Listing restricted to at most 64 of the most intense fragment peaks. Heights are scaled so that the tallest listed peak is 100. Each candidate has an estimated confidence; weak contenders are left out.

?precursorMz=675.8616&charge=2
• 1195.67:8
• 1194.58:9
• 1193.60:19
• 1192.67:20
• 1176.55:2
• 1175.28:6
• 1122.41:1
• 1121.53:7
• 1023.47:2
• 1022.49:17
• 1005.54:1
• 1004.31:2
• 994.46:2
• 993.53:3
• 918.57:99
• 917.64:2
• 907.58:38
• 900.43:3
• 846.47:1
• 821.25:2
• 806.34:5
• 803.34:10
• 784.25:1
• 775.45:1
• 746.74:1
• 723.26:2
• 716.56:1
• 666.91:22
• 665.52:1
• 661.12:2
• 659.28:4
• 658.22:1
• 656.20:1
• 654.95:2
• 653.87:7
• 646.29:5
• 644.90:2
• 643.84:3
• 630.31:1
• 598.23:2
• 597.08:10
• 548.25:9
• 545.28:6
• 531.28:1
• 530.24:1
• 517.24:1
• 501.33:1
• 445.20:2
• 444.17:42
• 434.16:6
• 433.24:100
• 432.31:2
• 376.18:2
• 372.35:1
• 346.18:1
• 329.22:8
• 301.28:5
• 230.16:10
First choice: [TMT6plex]-VDTEEDGK[TMT6plex] [99%]
Elemental formula: C51[13C]8H97N11[15N]2O22; Cleavages seen: 5 of 7; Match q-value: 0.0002; From protein: A-kinase anchor protein 12 (AKAP12, Q02952); Location: 335-342; Taxon: Homo sapiens; Observed mass: 1349.709 Da
Annotated peaks: 301.28 = a1; 329.22 = b1; 433.24 = y2; 434.16 = y2 iso1; 444.17 = b2; 445.20 = b2 iso1; 545.28 = b3; 548.25 = y3; 646.29 = a4; 659.28 = y4-H2O; 666.91 = prec-H2O++; 803.34 = b5; 806.34 = y5; 900.43 = b6-H2O; 907.58 = y6; 918.57 = b6; 1022.49 = y7; 1023.47 = y7 iso1

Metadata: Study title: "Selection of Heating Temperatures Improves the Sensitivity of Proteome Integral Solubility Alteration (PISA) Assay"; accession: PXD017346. Sampled organism(s): Homo sapiens. Conditions of this sample: material: cell line lysate. The proteins underwent trypsin digestion. These are CID spectra acquired on Orbitrap Fusion. Fragments were measured at unit resolution, so match them within 0.5 m/z.